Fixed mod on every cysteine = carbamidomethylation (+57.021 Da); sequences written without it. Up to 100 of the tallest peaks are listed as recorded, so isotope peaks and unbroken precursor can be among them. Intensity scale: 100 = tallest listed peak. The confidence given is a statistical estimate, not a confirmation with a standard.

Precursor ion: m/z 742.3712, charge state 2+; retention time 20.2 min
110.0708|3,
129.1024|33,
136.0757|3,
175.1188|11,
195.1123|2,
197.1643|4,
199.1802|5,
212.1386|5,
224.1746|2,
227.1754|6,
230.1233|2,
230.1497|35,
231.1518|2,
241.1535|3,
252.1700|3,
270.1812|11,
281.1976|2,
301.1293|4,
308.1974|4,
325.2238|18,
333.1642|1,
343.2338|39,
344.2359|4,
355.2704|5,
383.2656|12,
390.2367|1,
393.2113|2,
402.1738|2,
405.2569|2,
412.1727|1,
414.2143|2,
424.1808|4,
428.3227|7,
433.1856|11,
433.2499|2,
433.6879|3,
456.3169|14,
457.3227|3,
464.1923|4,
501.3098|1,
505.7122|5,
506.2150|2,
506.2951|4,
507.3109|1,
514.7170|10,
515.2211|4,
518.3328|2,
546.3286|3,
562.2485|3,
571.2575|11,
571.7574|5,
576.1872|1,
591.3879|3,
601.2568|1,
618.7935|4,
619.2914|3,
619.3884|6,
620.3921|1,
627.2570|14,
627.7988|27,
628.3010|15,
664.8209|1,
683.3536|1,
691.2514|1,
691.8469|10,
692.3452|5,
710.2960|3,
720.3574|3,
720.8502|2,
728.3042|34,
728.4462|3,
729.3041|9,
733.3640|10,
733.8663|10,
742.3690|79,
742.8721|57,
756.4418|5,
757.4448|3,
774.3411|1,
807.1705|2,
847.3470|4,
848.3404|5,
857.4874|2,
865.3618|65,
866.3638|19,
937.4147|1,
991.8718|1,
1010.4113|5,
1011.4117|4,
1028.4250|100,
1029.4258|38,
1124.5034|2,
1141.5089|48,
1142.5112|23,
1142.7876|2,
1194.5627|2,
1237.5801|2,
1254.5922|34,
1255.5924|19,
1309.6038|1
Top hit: TKLIYHTYCER, 99%
PTMs: only the fixed ones
Monoisotopic mass: 1482.7289 Da
Intensity explained: 87%
Cleavages seen: 9 of 10
Precursor neutral mass: 1482.728 Da
What each peak is: 110.0708 imm H; 136.0757 imm Y; 175.1188 y_1; 199.1802 internal LI-CO; 212.1386 b_2-H2O; 227.1754 internal LI; 230.1497 b_2; 231.1518 b_2 isotope; 301.1293 internal YH; 325.2238 b_3-H2O; 343.2338 b_3; 344.2359 b_3 isotope; 355.2704 internal KLI; 390.2367 internal LIY; 402.1738 internal YHT; 414.2143 internal IYH; 424.1808 y_6-H2O++; 428.3227 a_4; 433.1856 y_6++; 433.6879 y_6++ isotope; 456.3169 b_4; 457.3227 b_4 isotope; 464.1923 y_3; 505.7122 y_7-H2O++; 506.2150 y_7-H2O++ isotope; 514.7170 y_7++; 515.2211 y_7++ isotope; 518.3328 internal KLIY; 562.2485 y_8-H2O++; 571.2575 y_8++; 571.7574 y_8++ isotope; 618.7935 y_9-H2O++; 619.2914 y_9-H2O++ isotope; 627.2570 y_4; 627.7988 y_9++; 628.3010 y_9++ isotope; 691.8469 y_10++; 692.3452 y_10++ isotope; 710.2960 y_5-H2O; 728.3042 y_5; 728.4462 a_6; 729.3041 y_5 isotope; 733.3640 p-H2O++; 733.8663 p-H2O++ isotope; 742.3690 p++; 742.8721 p++ isotope; 756.4418 b_6; 757.4448 b_6 isotope; 847.3470 y_6-H2O; 848.3404 y_6-NH3; 857.4874 b_7; 865.3618 y_6; 866.3638 y_6 isotope; 1010.4113 y_7-H2O; 1011.4117 y_7-H2O isotope; 1028.4250 y_7; 1029.4258 y_7 isotope; 1141.5089 y_8; 1142.5112 y_8 isotope; 1254.5922 y_9; 1255.5924 y_9 isotope

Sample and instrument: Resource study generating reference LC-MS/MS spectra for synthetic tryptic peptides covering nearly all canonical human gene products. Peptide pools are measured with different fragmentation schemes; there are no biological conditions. Experimental condition: run type: standard. The technique used to fragment the peptides was HCD. Material: synthetic peptides.